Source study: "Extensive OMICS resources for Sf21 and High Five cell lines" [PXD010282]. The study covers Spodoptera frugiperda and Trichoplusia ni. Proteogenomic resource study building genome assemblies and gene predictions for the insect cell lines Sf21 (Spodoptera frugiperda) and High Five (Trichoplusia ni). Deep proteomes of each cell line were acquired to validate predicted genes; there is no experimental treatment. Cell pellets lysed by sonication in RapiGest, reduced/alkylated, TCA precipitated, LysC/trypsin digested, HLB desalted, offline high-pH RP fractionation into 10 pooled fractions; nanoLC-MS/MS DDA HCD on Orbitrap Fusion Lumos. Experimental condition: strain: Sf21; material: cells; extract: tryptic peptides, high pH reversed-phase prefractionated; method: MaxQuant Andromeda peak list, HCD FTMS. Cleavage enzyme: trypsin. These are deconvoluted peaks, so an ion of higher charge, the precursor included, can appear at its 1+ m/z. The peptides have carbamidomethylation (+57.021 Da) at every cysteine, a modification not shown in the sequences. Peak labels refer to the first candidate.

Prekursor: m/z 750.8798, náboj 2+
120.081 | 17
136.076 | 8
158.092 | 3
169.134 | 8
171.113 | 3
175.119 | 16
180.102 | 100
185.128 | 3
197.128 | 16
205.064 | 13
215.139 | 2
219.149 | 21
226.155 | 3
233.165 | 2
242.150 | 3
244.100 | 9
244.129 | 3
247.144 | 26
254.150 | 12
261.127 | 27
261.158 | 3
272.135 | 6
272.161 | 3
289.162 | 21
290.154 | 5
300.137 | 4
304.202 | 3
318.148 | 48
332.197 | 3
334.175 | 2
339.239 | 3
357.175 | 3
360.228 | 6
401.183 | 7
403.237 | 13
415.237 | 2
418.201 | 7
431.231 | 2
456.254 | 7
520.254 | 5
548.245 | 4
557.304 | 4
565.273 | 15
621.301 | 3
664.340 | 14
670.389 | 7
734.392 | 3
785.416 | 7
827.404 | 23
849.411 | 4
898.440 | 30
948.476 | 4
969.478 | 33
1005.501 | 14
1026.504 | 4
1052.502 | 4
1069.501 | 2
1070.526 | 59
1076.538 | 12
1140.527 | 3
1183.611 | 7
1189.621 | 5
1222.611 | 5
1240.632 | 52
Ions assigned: 175.119 -> y1 +R, 289.162 -> y2 +N, 418.201 -> y3 +E, 565.273 -> y4 +F, 664.340 -> y5 +V, 827.404 -> y6 +Y, 898.440 -> y7 +A, 969.478 -> y8 +A, 1070.526 -> y9 +T, 1183.611 -> y10 +L, 1240.632 -> y11 +G, 261.127 -> b2 +LM[+15.9949], 318.148 -> b3 +G, 431.231 -> b4 +L, 158.092 -> y1-NH3, 272.135 -> y2-NH3, 548.245 -> y4-NH3, 1222.611 -> y11-H2O, 197.128 -> b2-CH4SO, 254.150 -> b3-CH4SO, 300.137 -> b3-H2O, 290.154 -> a3, 403.237 -> a4, 171.113 -> internal-GL, 205.064 -> internal-M[+15.9949]G, 215.139 -> internal-LT, 219.149 -> internal-VF-CO, 244.129 -> internal-TAA, 247.144 -> internal-VF, 272.161 -> internal-GLT, 334.175 -> internal-AYV, 120.081 -> immonium F, 136.076 -> immonium Y
Putative IDs:
1. LM[+15.9949]GLTAAYVFENR (confidence 99%)
PTMs: oxidation on M2 | Chemical formula: C67H105N17O20S | Monoisotopic mass: 1499.7443 Da | Share of listed intensity explained: 68% | Cleavages seen: 11 of 12 | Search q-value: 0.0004 | Neutral mass: 1499.745 Da | Order taken from the database: L1-M2